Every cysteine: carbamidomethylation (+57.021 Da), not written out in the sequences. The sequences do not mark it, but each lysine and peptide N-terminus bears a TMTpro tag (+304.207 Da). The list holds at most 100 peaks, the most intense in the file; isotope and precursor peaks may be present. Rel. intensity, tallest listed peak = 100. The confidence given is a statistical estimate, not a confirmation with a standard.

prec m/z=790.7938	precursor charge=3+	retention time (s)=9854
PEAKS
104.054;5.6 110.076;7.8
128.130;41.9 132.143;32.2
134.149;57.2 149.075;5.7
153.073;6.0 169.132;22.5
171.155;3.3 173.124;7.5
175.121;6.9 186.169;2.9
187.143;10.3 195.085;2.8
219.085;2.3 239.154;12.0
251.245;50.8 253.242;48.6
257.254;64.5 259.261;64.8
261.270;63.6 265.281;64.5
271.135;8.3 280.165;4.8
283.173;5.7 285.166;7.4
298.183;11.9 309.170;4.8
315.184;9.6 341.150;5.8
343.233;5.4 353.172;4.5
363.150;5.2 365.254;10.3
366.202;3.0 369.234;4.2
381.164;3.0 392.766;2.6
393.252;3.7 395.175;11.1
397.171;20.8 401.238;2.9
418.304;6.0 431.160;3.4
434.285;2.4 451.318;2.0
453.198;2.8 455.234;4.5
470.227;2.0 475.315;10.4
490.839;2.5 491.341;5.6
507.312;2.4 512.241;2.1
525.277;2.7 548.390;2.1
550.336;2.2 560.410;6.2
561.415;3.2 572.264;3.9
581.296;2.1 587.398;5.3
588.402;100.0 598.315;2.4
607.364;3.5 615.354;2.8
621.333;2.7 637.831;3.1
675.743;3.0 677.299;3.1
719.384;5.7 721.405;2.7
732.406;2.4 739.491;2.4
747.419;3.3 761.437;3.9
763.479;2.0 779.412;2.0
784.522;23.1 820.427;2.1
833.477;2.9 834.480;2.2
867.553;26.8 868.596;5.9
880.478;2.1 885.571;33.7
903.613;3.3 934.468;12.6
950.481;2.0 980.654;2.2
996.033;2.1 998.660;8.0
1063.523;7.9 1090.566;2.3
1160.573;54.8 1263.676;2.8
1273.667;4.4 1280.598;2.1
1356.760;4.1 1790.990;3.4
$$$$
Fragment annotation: 175.121 (y1 +R), 719.384 (y6), 820.427 (y7 +T), 934.468 (y8 +N), 1063.523 (y9 +E), 1160.573 (y10 +P), 1273.667 (y11 +L), 418.304 (b1 +L), 475.315 (b2 +G), 588.402 (b3 +I), 784.522 (b5 +PV), 885.571 (b6 +T), 998.660 (b7 +I), 867.553 (b6-H2O), 980.654 (b7-H2O), 560.410 (a3), 104.054 (M immonium), 128.130 (reporter ion), 132.143 (reporter ion), 134.149 (reporter ion), 561.415 (a3 13C)
Match: LGIPVTIVLPENTSMQVVR (99%)
Modifications: only the fixed ones
Molecular formula: C100[13C]7H185N25[15N]2O30S
Explained intensity: 39%
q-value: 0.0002
Observed mass: 2369.360 Da
Order taken from the database: P4-V5, S14-V18

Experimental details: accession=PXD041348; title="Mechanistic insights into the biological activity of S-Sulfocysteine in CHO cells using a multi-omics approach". Origin (species): Cricetulus griseus. Proteolysis: trypsin. Tandem mass spectra were obtained on timsTOF Pro.